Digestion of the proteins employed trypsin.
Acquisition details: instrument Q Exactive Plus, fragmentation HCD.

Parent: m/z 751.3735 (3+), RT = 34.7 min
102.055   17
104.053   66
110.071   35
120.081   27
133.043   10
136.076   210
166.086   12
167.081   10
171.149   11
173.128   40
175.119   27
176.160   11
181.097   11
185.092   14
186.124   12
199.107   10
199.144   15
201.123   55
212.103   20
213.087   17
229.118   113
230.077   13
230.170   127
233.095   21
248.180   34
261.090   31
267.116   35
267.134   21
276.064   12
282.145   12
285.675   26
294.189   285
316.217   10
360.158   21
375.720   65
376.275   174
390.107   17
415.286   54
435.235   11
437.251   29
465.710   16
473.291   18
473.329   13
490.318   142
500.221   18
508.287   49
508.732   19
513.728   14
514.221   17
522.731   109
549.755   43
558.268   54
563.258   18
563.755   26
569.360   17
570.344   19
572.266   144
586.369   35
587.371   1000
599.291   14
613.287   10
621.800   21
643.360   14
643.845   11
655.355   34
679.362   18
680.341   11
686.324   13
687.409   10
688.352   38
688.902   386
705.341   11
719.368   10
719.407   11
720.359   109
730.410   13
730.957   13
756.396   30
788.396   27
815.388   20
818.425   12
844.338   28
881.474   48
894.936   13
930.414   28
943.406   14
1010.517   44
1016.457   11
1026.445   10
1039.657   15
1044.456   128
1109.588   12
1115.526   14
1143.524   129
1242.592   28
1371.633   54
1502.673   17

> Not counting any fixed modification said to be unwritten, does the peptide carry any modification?
Yes. The peptide carries the following: carbamidomethylation on C7 and a TMT 6/10/11-plex tag on K17.

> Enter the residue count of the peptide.
Length: 17 residues.

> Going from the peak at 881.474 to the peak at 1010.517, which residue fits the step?
A residue mass of 129.043, that of glutamate (E), matches the observed gap of 129.043.

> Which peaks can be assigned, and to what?
y_1	376.275
y_2	490.318
y_3	587.371
y_3^2	294.189
y_4^2	375.720
y_5	881.474
y_6	1010.517
y_7	1109.588
y_10^2	719.368
b_2	201.123
b_4	437.251
b_5	508.287
b_6	655.355
b_7	815.388
b_8	930.414
b_8^2	465.710
b_9	1044.456
b_9^2	522.731
b_10	1143.524
b_10^2	572.266
b_11	1242.592
b_11^2	621.800
b_12	1371.633
b_12^2	686.324
b_13	1502.673
y_2-17	473.291
y_3-18	569.360
y_3-17	570.344
y_3-17^2	285.675
b_9-18	1026.445
b_9-18^2	513.728
b_9-17^2	514.221
b_10-18^2	563.258
b_10-17^2	563.755
b_11-17^2	613.287
a_2	173.128
a_9	1016.457
a_10	1115.526
VV-28 internal	171.149
VV internal	199.144
PN internal	212.103
VE internal	229.118
DN internal	230.077
EM-28 internal	233.095
EM internal	261.090
C(+57.02)D internal	276.064
VEM internal	360.158
C(+57.02)DN internal	390.107
immonium E	102.055
immonium M	104.053
immonium H	110.071
immonium F	120.081
immonium C(cam)	133.043
immonium Y	136.076
tag ion	230.170

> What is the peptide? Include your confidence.
TVVHAFC(+57.02)DNVVEMYPNK(+229.16)
Match confidence: 99%

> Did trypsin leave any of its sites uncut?
Zero missed sites.